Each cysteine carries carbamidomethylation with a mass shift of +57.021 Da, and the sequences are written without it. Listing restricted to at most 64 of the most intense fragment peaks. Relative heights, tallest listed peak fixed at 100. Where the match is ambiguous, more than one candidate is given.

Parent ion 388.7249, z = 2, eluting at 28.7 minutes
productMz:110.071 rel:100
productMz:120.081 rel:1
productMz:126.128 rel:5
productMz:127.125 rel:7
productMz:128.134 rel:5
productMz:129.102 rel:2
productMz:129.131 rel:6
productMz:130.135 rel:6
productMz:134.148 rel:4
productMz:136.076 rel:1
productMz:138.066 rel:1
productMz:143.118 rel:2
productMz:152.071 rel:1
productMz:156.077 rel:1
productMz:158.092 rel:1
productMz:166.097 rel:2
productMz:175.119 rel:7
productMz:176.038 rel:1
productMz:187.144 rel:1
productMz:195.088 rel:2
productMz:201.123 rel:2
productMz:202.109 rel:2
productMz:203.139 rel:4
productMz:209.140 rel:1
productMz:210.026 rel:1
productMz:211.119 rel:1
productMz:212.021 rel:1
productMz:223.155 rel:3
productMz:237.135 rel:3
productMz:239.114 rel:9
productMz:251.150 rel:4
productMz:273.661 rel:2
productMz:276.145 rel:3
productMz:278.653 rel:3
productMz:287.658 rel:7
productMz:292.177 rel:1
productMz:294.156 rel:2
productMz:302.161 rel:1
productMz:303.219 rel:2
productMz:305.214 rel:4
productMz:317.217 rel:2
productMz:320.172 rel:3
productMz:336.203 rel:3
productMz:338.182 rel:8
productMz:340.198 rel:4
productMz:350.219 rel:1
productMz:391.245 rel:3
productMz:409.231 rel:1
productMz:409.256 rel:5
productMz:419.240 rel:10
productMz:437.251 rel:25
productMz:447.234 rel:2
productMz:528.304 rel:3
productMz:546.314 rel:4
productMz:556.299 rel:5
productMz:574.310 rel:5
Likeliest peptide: HTVVHLA (prob. 0.70)
Observed mass: 775.435 Da
Peak annotations: 203.139 y2; 340.198 y3; 239.114 b2; 338.182 b3; 437.251 b4; 574.310 b5; 287.658 b5^2+; 320.172 b3-H2O; 419.240 b4-H2O; 556.299 b5-H2O; 278.653 b5-H2O^2+; 211.119 a2; 409.256 a4; 546.314 a5; 201.123 internal-TV; 209.140 internal-VH-CO; 223.155 internal-HL-CO; 237.135 internal-VH; 251.150 internal-HL; 336.203 internal-VVH; 350.219 internal-VHL; 110.071 imm H

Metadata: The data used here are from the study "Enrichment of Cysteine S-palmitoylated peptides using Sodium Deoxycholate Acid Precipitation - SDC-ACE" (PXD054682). Species in the dataset: Acyrthosiphon pisum and Mus musculus. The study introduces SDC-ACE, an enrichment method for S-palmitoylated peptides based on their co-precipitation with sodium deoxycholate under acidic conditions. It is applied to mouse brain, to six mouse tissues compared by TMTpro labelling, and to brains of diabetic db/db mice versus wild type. Experimental condition: material: tissue membrane protein fraction (pooled TMT mix of six tissues); tmt channels: kidney, heart, brain, liver, brown adipose tissue, white adipose tissue (2 replicates each), tissue mixture; extract: SDC-ACE enriched de-palmitoylated peptides; method: TMTpro labelling, high pH RP fractionation, Orbitrap Exploris 480, HCD; fraction: high pH fraction 03. Peptides were generated by digestion with trypsin. Fragmentation was carried out by HCD.